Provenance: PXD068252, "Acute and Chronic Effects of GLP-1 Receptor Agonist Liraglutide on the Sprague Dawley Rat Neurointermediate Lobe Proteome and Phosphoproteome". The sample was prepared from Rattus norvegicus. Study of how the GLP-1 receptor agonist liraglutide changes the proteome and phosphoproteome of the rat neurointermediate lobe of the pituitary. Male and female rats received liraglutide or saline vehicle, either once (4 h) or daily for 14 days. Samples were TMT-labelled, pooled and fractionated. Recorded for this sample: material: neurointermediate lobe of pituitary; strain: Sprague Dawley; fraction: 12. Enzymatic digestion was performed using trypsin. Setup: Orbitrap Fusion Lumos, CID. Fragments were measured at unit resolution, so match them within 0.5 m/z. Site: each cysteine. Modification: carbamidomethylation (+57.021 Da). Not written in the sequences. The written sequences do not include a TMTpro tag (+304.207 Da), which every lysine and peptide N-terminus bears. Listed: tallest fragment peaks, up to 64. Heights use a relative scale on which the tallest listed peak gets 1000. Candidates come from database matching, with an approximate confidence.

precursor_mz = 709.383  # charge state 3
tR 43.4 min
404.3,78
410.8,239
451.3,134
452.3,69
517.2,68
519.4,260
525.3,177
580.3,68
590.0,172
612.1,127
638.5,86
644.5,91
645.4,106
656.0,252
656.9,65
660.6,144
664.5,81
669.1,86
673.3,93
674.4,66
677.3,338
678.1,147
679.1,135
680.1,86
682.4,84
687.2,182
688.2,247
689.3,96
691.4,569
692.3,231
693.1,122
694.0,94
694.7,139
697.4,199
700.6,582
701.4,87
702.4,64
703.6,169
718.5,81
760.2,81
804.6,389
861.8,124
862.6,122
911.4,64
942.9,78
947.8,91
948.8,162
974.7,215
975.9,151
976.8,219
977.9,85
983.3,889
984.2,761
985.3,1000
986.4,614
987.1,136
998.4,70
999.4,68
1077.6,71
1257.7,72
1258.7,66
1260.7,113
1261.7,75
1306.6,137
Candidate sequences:
  VDAQTEENDVNKR (prob. 0.98)
PTMs: only the fixed ones | Share of listed intensity explained: 13% | Bonds covered: 7 of 12 | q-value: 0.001 | Taxon: Rattus norvegicus | Neutral mass: 2125.127 Da | Order not fixed by the main ion series: A3-Q4, T5-E6, N8-D9, V10-K12
Fragment matches: 804.6 y(11)++, 519.4 b(2)+, 976.8 b(12)++, 525.3 y(6)++, 590.0 y(7)++, 1306.6 b(9)+, 718.5 b(4)+, 404.3 b(1)+, 1077.6 b(7)+